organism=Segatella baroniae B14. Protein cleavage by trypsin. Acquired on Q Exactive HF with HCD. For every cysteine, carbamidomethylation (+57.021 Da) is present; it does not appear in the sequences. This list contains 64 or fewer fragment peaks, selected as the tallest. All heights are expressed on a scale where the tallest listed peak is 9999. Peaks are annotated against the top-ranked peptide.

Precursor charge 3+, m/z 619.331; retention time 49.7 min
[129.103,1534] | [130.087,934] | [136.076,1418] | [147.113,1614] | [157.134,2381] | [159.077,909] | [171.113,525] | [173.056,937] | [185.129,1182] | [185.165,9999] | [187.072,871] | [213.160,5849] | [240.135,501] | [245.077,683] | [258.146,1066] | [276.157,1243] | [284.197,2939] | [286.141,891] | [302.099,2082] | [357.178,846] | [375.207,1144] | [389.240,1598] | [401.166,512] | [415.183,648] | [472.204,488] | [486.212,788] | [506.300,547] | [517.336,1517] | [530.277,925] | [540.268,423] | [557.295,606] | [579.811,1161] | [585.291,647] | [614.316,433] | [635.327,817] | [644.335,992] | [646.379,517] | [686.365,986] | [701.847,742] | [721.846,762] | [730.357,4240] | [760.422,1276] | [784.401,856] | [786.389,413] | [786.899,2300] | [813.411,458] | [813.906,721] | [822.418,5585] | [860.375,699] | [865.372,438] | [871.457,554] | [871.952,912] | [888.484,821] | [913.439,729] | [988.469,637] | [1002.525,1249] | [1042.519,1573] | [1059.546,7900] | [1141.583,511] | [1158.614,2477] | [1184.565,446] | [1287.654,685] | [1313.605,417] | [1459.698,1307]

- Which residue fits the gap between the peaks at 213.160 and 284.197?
  Spacing 71.037 -> alanine (A), residue mass 71.037.

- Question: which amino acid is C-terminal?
  It is lysine (K).

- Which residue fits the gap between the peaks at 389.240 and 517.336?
  Difference 128.096, in line with lysine (K) (residue mass 128.095).

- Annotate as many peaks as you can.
  y1 +K (147.113), y2 +E (276.157), y3 +L (389.240), y4 +K (517.336), y5 +E (646.379), y6 +N (760.422), y7 +Q (888.484), y8 +N (1002.525), y9 +G (1059.546), y9^2+ (530.277), y10 +V (1158.614), y10^2+ (579.811), y11 +E (1287.654), y11^2+ (644.335), y12^2+ +D (701.847), y13 +G (1459.698), y13^2+ (730.357), y14^2+ +L (786.899), y15^2+ +A (822.418), y16^2+ +V (871.952), b2 +IV (213.160), b3 +A (284.197), y1-H2O (129.103), y1-NH3 (130.087), y2-H2O (258.146), y7-NH3 (871.457), y9-NH3 (1042.519), y10-NH3 (1141.583), y11-H2O^2+ (635.327), y13-NH3^2+ (721.846), y15-H2O^2+ (813.411), y15-NH3^2+ (813.906), a2 (185.165), internal-AL-CO (157.134), internal-VA (171.113), internal-GD (173.056), internal-AL (185.129), internal-DE (245.077), internal-LGD (286.141), internal-GDE (302.099), internal-ALGD (357.178), internal-GDEV (401.166), internal-LGDE (415.183)

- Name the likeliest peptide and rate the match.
  IVALGDEVGNQNEKLEK 99%